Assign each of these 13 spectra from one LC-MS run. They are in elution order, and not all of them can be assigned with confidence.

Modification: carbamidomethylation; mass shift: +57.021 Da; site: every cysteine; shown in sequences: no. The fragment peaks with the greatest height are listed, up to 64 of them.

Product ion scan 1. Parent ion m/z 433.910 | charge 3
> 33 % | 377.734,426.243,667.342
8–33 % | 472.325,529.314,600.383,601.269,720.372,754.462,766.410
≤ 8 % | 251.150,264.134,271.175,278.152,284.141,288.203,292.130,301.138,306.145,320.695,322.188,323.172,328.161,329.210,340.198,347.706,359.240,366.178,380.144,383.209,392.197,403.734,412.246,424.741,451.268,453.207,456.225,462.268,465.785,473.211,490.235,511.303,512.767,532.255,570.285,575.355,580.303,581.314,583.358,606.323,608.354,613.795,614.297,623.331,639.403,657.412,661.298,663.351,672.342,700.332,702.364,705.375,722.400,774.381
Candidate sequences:
#1 SRNDQVQLALR 90%
Peaks accounted for:
- 271.175: y2-NH3
- 288.203: y2
- 292.130: b5-H2O²⁺
- 301.138: b5²⁺
- 359.240: y3
- 472.325: y4
- 473.211: b4
- 583.358: y5-NH3
- 600.383: y5
- 601.269: b5
- 672.342: a6
- 700.332: b6

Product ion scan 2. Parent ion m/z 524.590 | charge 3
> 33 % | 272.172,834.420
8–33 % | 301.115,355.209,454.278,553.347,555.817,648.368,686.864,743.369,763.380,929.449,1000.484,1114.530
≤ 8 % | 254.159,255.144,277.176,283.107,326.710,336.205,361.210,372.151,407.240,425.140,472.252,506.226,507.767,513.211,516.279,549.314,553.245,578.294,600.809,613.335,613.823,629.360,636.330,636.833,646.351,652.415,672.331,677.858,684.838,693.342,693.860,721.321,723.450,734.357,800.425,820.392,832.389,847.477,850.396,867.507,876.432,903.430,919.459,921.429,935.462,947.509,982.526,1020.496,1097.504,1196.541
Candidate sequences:
#1 DANAWAAETVRDPR 90%
Peaks accounted for:
- 254.159: y2-H2O
- 255.144: y2-NH3
- 272.172: y2
- 283.107: b3-H2O
- 301.115: b3
- 372.151: b4
- 472.252: y8²⁺
- 507.767: y9²⁺
- 600.809: y10²⁺
- 636.330: y11²⁺
- 636.833: y11²⁺ isotope
- 684.838: y12-NH3²⁺
Another precursor seems to contribute: SLFDKDGSAVVVHAK, 3+, precursor 524.95. Ions: y3 355.209, y4 454.278, y5 553.347, y6 652.415, y7 723.450, b8 850.396, y9 867.507, b9 921.429, y10 982.526, b10 1020.496

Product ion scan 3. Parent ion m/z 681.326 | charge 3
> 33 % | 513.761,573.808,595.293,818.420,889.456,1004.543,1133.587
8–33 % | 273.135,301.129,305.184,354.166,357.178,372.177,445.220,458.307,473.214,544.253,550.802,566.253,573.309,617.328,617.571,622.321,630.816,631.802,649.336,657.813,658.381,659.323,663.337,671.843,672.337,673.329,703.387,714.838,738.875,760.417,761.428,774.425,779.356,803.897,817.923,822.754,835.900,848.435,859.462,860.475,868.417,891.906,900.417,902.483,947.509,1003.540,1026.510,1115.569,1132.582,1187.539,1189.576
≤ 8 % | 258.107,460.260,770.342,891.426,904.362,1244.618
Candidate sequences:
#1 EIELENKFENM(+15.99)GAQM(+15.99)VK 90%
Peaks accounted for:
- 354.166: b3-H2O
- 372.177: b3
- 649.336: y6
- 657.813: y11²⁺
- 714.838: y12²⁺
- 770.342: y13-H2O²⁺
- 779.356: y13²⁺
- 803.897: y14-CH4SO²⁺
- 835.900: y14²⁺
- 868.417: y15-CH4SO²⁺
- 891.426: y15-H2O²⁺
- 891.906: y15-NH3²⁺
- 900.417: y15²⁺

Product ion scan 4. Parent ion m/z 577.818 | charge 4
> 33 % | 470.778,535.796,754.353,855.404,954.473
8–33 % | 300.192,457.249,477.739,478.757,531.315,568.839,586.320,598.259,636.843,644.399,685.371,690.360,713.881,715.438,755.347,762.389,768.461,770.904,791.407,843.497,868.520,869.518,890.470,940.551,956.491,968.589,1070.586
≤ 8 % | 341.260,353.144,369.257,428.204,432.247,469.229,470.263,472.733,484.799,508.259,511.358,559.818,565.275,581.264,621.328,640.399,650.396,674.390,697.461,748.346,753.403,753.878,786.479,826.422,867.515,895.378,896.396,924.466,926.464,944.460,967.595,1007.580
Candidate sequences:
#1 VKLVAEGANGPTTPEADRILEK 90%
Peaks accounted for:
- 341.260: b3
- 457.249: y12³⁺
- 470.263: b10²⁺
- 478.757: y8-NH3²⁺
- 511.358: b5
- 535.796: y9²⁺
- 586.320: y10²⁺
- 636.843: y11²⁺
- 640.399: b6
- 685.371: y12²⁺
- 713.881: y13²⁺
- 762.389: y14-NH3²⁺
- 768.461: b8
- 770.904: y14²⁺
- 826.422: y16-NH3²⁺
- 926.464: y18-NH3²⁺
- 1070.586: y9
Another precursor seems to contribute: TVVTGVEM(+15.99)FR, 2+, precursor 577.80. Ions: b3 300.192, y6 754.353, y7 855.404, y8 954.473

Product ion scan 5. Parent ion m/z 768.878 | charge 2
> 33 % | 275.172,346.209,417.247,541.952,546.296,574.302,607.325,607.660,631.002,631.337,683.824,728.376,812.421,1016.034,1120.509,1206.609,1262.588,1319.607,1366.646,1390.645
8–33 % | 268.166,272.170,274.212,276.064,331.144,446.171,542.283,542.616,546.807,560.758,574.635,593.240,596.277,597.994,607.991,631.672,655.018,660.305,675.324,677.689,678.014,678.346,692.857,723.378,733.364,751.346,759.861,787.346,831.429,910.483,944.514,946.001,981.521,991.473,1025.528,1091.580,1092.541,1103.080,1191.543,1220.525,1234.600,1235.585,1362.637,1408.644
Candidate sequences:
#1 AVCDFIREEAAGAK 99%
Peaks accounted for:
- 275.172: y3
- 276.064: internal CD
- 331.144: b3
- 346.209: y4
- 417.247: y5
- 446.171: b4
- 546.296: y6
- 560.758: b9²⁺
- 593.240: b5
- 596.277: b10²⁺
- 660.305: b12²⁺
- 675.324: y7
- 683.824: y12²⁺
- 733.364: y13²⁺
- 759.861: parent-H2O²⁺
- 831.429: y8
- 944.514: y9
- 991.473: b8
- 1091.580: y10
- 1120.509: b9
- 1191.543: b10
- 1206.609: y11
- 1262.588: b11
- 1319.607: b12
- 1366.646: y12
- 1390.645: b13

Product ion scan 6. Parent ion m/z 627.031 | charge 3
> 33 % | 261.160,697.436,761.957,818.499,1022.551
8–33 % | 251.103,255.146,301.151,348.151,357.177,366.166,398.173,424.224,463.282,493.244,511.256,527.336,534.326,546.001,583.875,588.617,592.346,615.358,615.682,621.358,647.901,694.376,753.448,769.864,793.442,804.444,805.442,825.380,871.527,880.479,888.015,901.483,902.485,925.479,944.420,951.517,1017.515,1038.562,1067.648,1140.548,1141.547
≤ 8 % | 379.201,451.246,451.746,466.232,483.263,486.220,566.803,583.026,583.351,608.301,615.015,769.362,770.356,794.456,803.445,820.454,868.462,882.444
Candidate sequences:
#1 NEIEVQLKPLRDVVAR 90%
Peaks accounted for:
- 357.177: b3
- 463.282: y8²⁺
- 486.220: b4
- 546.001: y14³⁺
- 583.875: y10²⁺
- 621.358: parent-NH3³⁺
- 647.901: y11²⁺
- 697.436: y12²⁺
- 753.448: y13-NH3²⁺
- 761.957: y13²⁺
- 818.499: y14²⁺
Another precursor seems to contribute: TQAASVESFLAK, 2+, precursor 626.33. Ions: b3 301.151, y6 694.376, y7 793.442, y8 880.479, y9 951.517, y10 1022.551

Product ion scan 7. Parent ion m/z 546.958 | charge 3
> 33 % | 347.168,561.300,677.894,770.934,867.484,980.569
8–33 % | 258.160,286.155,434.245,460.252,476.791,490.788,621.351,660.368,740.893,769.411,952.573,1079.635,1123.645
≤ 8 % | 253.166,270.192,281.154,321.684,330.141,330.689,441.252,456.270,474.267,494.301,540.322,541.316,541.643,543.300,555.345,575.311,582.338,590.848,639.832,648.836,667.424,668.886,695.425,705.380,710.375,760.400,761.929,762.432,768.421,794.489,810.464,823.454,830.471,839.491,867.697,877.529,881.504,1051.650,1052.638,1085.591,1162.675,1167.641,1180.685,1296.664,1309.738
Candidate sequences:
#1 TGAIEESKLTDFLSK 90%
Peaks accounted for:
- 494.301: y4
- 575.311: y10-H2O²⁺
- 639.832: y11-H2O²⁺
- 648.836: y11²⁺
- 705.380: y12²⁺
- 710.375: y6
- 740.893: y13²⁺
- 760.400: y14-H2O²⁺
- 769.411: y14²⁺
- 823.454: y7
- 1167.641: y10
- 1296.664: y11

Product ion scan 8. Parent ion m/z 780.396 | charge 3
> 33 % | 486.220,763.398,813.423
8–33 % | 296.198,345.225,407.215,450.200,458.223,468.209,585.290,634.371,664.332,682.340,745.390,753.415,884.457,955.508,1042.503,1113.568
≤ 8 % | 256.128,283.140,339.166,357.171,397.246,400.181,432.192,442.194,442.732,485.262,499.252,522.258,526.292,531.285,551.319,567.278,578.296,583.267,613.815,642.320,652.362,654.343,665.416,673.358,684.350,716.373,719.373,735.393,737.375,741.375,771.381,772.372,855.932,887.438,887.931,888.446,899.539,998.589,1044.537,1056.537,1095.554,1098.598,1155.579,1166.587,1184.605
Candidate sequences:
#1 VDGQVLETEALAGTAAPGQADGLR 99%
Peaks accounted for:
- 283.140: internal PGQ
- 345.225: y3
- 400.181: b4
- 407.215: y8²⁺
- 442.732: y9²⁺
- 499.252: b5
- 531.285: y5
- 642.320: y6-NH3
- 716.373: y7
- 741.375: b7
- 813.423: y8
- 855.932: y18-NH3²⁺
- 884.457: y9
- 955.508: y10
- 1042.503: b10
- 1056.537: y11
- 1095.554: y12-H2O
- 1113.568: y12
- 1155.579: b11
- 1166.587: y13-H2O
- 1184.605: y13

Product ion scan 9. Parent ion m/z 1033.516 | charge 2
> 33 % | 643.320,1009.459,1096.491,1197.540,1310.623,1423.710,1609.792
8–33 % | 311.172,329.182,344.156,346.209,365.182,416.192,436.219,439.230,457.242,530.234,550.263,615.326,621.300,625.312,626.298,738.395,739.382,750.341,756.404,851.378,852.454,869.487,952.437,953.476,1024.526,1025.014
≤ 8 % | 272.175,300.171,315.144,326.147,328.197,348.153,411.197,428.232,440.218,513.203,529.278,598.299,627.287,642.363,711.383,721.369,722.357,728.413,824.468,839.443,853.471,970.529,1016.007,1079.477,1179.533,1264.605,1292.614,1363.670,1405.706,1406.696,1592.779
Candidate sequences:
#1 QQSLFVVLDSVDDTSKER 60%
#2 anything else 40%
Peaks accounted for:
- 326.147: b3-H2O
- 344.156: b3
- 439.230: b4-H2O
- 440.218: b4-NH3
- 457.242: b4
- 1024.526: parent-H2O²⁺
- 1025.014: parent-NH3²⁺
- 1264.605: y11
- 1363.670: y12
- 1592.779: y14-NH3
- 1609.792: y14

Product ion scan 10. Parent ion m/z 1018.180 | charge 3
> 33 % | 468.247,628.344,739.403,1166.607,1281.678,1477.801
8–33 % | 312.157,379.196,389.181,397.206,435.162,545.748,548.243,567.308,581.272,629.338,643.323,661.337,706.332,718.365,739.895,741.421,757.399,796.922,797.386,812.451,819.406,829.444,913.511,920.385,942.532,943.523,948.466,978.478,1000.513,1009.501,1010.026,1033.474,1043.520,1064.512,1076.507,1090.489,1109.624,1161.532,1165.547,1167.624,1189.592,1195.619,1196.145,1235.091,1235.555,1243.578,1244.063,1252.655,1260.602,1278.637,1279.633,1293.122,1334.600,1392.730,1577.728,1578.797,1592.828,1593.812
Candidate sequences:
#1 LQPGM(+15.99)DADFVALSVDPVDGPVTALPGAEVR 90%
Peaks accounted for:
- 312.157: internal VDP
- 379.196: b4-NH3
- 628.344: y6
- 739.403: y15²⁺
- 741.421: y7
- 796.922: y16²⁺
- 812.451: y8
- 913.511: y9
- 1090.489: b10
- 1109.624: y11
- 1161.532: b11
- 1281.678: y13
- 1477.801: y15
- 1592.828: y16

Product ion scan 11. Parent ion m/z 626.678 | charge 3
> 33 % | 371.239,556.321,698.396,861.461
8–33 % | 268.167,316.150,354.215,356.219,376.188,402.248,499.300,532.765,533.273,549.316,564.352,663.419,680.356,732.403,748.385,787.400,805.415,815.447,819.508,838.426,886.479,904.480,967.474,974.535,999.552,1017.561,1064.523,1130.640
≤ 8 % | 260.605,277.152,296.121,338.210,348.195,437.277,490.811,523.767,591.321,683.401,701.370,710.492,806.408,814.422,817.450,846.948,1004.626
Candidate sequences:
#1 ATLFDSLGVLYAAGQPVR 90%
Peaks accounted for:
- 268.167: b3-H2O
- 316.150: internal DSL
- 348.195: internal LYA
- 354.215: y3-NH3
- 371.239: y3
- 376.188: internal LFD
- 499.300: y4
- 556.321: y5
- 698.396: y7
- 748.385: b7
- 787.400: b8-H2O
- 805.415: b8
- 861.461: y8
- 886.479: b9-H2O
- 904.480: b9
- 974.535: y9
- 999.552: b10-H2O
- 1017.561: b10
- 1130.640: y11
Another precursor seems to contribute: ELLVMDLPESAMFVQR, 3+, precursor 626.65. Ions: b3 356.219, y3 402.248, y4 549.316, y5 680.356, y7 838.426, y8 967.474, y9 1064.523

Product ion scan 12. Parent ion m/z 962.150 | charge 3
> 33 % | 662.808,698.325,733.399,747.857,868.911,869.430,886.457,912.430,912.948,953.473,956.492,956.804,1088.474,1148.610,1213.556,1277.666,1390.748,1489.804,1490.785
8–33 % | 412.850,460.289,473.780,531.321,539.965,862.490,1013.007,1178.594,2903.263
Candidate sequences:
#1 VEDGKEESVDVHAVLESVTQMAASVVR 90%
Peaks accounted for:
- 460.289: y4
- 531.321: y5
- 662.808: b12²⁺
- 698.325: b13²⁺
- 733.399: y7
- 747.857: b14²⁺
- 868.911: b16²⁺
- 912.430: b17²⁺
- 953.473: b18-NH3²⁺
- 956.492: y18²⁺
- 1088.474: b10
- 1148.610: y11
- 1178.594: y22²⁺
- 1277.666: y12
- 1390.748: y13
- 1489.804: y14

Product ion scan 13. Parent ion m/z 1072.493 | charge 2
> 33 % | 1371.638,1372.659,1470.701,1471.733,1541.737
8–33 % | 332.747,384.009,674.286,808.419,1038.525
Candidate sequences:
#1 ENMDLAVSMDMVAAYLGASR 90%
Peaks accounted for:
- 674.286: b6
- 808.419: y8
- 1038.525: y10
- 1371.638: y13
- 1470.701: y14
- 1541.737: y15

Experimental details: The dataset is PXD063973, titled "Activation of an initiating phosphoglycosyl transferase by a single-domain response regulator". The biological source of the sample is Myxococcus xanthus DK 1622. Recorded for this sample: strain: DK1622 background; material: cells. Proteolysis was carried out with trypsin. Tandem mass spectra were obtained on Orbitrap Exploris 480 by means of HCD fragmentation.